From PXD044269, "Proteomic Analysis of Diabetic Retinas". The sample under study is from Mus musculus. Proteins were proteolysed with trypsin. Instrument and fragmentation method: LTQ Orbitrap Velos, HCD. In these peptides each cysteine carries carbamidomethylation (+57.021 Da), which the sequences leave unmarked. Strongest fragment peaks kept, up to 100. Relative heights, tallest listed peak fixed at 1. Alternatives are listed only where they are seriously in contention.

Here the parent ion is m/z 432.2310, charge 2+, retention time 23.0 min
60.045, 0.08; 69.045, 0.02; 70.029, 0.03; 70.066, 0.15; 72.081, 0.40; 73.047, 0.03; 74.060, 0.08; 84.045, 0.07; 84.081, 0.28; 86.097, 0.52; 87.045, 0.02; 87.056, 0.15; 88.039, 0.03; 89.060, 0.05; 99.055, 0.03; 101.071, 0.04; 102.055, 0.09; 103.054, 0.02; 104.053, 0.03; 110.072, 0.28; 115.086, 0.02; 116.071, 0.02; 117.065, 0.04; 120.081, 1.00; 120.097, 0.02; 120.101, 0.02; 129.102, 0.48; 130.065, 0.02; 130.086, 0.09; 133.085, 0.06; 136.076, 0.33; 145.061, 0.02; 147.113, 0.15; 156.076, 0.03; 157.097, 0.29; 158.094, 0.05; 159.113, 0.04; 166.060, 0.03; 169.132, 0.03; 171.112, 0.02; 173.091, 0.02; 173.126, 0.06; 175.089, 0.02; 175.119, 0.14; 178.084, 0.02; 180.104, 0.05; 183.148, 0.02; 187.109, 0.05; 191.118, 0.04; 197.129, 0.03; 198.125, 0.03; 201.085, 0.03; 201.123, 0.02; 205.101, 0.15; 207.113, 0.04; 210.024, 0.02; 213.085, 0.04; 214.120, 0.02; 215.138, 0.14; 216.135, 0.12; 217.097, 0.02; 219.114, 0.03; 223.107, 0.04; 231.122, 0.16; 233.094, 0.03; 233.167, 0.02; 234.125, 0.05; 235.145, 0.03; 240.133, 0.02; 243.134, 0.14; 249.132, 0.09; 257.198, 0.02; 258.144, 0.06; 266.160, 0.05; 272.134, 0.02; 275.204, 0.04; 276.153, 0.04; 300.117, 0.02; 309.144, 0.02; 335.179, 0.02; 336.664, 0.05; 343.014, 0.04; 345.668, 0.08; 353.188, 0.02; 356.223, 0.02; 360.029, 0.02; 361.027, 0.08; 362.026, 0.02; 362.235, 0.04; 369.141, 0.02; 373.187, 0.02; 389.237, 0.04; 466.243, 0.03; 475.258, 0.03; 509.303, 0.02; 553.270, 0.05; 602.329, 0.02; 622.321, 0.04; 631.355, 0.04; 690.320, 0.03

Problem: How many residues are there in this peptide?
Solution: A total of 7 residues.

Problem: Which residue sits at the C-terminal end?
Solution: Residue: lysine (K).

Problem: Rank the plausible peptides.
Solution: TMLELEK - 95%

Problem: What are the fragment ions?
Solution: a1 74.060; imm(E-H2O) 84.045; imm(K-NH3) 84.081; imm(L/I) 86.097; imm(E) 102.055; imm(M) 104.053; y1-H2O 129.102; y1-NH3 130.086; y1 147.113; a2 205.101; b2 233.094; y2-H2O 258.144; y2 276.153; y6-NH3 2+ 373.187; y3 389.237

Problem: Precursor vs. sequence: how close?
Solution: Referenced to the computed m/z of 432.2308, the error is +0.5 ppm.

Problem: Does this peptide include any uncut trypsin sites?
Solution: None present.

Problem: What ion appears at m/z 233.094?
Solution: m/z 233.094 corresponds to b2, i.e. the first 2 residues (TM), charge 1+.

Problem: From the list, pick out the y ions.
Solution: y1, y2 and y3.